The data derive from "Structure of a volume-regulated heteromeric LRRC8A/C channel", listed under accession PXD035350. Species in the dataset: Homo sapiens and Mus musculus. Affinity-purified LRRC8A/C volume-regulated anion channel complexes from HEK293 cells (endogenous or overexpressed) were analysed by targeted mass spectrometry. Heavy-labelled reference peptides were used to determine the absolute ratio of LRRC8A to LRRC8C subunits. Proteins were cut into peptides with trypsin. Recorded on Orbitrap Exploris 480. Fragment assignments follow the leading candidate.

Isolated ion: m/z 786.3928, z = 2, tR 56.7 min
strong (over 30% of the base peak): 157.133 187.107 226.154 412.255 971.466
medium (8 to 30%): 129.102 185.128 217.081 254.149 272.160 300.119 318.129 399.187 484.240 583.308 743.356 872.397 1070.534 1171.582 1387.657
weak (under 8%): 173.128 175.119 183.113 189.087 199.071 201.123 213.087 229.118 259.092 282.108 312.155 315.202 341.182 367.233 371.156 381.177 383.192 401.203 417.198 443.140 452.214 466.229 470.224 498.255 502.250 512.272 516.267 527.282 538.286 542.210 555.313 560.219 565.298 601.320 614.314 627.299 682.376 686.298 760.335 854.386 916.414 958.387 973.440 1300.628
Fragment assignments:
y2: 187.11
y3: 315.20
y4: 412.26
y5: 527.28
y6: 614.31
y7: 743.36
y8: 872.40
y9: 971.47
y10: 1070.53
y11: 1171.58
y12: 1300.63
y13: 1387.66
b2: 185.13
b3: 272.16
b4: 401.20
b5: 502.25
b6: 601.32
y8-H2O: 854.39
b3-H2O: 254.15
b4-H2O: 383.19
b5-H2O: 484.24
b6-H2O: 583.31
b7-H2O: 682.38
a2: 157.13
int. LS-CO: 173.13
int. LS-H2O: 183.11
int. SE-CO: 189.09
int. SE-H2O: 199.07
int. LS: 201.12
int. DP: 213.09
int. SE: 217.08
int. PK: 226.15
int. VE: 229.12
int. EE: 259.09
int. SDP-H2O: 282.11
int. SDP: 300.12
int. SET: 318.13
int. DPK: 341.18
int. SETV: 417.20
Possible sequences:
  ALSETVVEESDPKPA, probability 99%
Mods: none; Formula: C67H110N16O27; Monoisotopic mass: 1570.7726 Da; Share of listed intensity explained: 85%; Measured neutral mass: 1570.771 Da; Peptide ends: one end was not made by the enzyme